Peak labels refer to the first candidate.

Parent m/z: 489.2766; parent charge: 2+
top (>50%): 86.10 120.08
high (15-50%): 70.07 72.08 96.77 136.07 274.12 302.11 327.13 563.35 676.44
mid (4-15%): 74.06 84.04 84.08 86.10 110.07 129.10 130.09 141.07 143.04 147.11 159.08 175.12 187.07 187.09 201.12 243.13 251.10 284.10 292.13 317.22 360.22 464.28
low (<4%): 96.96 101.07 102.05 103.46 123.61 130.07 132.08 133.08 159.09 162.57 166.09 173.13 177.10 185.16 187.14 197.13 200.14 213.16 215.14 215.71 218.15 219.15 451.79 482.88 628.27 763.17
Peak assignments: 86.10 immonium L/I | 120.08 immonium F | 274.12 a2 | 72.08 immonium V | 676.44 y6 | 302.11 b2 | 563.35 y5 | 147.11 y1 | 129.10 y1-H2O | 284.10 b2-H2O | 317.22 y3 | 84.08 immonium K-NH3 | 464.28 y4 | 360.22 internal IVF | 201.12 y2-NH3 | 130.09 y1-NH3 | 213.16 internal IV | 218.15 y2 | 159.09 immonium W | 200.14 y2-H2O | 185.16 internal IV-CO
Proposed sequence: DWIVFVAK (prob. 0.99)
PTMs: none
Backbone bonds with an ion: 6 of 7
Neutral mass: 976.539 Da
Order taken from the database: D1-W2

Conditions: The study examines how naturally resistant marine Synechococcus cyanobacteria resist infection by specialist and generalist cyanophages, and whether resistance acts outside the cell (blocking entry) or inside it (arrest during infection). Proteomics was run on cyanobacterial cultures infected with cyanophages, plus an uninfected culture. The sample: organism: Synechococcus; treatment: cyanophage infection. Cleaved with trypsin. Acquisition details: instrument Q Exactive, fragmentation HCD.